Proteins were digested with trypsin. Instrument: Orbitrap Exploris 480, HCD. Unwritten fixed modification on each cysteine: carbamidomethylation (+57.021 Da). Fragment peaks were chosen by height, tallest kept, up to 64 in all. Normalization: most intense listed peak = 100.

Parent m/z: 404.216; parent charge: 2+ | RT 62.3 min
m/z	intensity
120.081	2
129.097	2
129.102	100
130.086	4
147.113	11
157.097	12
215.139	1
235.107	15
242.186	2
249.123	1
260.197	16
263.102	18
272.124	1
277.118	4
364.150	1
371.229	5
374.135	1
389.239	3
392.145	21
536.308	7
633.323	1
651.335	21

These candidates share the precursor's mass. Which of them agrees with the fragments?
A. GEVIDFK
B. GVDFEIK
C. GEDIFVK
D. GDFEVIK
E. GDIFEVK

Answer B: GVDFEIK.

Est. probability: 0.99
Identified fragments:
120.081 imm F
129.102 a2+
130.086 y1-NH3+
147.113 y1+
157.097 b2+
235.107 int. DF-CO
242.186 y2-H2O+
249.123 int. FE-CO
260.197 y2+
263.102 int. DF
272.124 b3+
277.118 int. FE
371.229 y3-H2O+
374.135 int. DFE-H2O
389.239 y3+
392.145 int. DFE
536.308 y4+
633.323 y5-H2O+
651.335 y5+